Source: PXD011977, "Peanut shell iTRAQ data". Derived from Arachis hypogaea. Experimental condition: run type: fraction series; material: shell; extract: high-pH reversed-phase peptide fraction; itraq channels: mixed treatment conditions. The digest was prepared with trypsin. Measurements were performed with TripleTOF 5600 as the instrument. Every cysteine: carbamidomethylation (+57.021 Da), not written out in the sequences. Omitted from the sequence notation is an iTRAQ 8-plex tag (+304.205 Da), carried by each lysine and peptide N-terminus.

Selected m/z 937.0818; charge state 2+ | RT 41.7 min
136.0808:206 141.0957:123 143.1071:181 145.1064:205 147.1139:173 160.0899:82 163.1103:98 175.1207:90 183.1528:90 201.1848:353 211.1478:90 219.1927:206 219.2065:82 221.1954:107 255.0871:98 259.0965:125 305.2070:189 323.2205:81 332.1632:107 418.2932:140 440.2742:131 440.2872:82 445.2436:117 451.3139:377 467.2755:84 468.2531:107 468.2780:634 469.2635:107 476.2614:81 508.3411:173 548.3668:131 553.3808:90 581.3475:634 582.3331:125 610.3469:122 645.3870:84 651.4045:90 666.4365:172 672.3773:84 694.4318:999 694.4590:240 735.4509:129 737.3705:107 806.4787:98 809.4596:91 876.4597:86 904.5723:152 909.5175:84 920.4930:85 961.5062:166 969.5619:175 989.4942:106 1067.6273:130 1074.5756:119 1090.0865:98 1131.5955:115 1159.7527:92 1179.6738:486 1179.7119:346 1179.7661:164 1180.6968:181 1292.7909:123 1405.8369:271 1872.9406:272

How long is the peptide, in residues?
The peptide is 11 residues long.

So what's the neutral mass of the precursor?
1872.149 Da; that is (m/z − 1.00728) times 2.

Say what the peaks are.
451.31 = y1, 508.34 = y2, 735.45 = y4, 969.56 = y6, 1179.71 = y8, 1292.79 = y9, 1405.84 = y10, 468.28 = b1, 581.35 = b2, 694.43 = b3, 904.57 = b5, 1067.63 = b6, 440.29 = a1, 666.44 = a3, 445.24 = internal PLYA

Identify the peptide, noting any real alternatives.
YLLPLYANLGK
Match confidence: firm, 99%

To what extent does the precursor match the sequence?
The calculated m/z comes out at 937.0740, for an error of +8.3 ppm.

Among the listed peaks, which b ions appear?
b1, b2, b3, b5 and b6.

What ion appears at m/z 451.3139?
That's y1 at m/z 451.3139, in other words the last residue (K), charge 1+.

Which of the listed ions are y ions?
y1, y2, y4, y6, y8, y9 and y10.